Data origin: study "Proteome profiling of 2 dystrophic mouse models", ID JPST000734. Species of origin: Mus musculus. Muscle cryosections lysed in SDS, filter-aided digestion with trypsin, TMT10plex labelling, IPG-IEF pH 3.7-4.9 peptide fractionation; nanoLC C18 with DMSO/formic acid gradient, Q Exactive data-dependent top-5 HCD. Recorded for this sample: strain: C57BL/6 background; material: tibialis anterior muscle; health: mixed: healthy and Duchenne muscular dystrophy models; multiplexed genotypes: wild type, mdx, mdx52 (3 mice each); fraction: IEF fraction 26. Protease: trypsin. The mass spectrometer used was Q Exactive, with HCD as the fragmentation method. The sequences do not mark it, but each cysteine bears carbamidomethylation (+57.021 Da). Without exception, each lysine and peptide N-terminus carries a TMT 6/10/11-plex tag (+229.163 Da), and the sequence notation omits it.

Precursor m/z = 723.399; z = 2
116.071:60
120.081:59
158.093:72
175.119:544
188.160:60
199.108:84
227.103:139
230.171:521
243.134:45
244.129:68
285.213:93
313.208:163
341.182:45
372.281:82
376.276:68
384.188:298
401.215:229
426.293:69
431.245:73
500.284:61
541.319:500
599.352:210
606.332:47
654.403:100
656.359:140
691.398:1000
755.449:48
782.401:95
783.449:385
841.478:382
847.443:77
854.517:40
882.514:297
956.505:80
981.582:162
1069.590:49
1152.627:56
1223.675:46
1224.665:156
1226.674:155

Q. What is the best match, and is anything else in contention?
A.
* M(ox)LDLEVVPER | confident, 99%

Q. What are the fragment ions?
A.
y1-NH3+	158.093
y1+	175.119
whole tag	230.171
y3-NH3+	384.188
y3+	401.215
b2-CH4SO+	426.293
y4+	500.284
b3-CH4SO+	541.319
y5+	599.352
b4-CH4SO+	654.403
parent-CH4SO++	691.398
b5-CH4SO+	783.449
y7+	841.478
b5+	847.443
b6-CH4SO+	882.514
y8+	956.505
b7-CH4SO+	981.582
y9+	1069.590

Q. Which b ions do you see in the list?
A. b5.

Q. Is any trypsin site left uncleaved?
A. Zero.

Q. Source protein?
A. Phagosome assembly factor 1 (Phaf1, Q922R1), residues 1 to 10.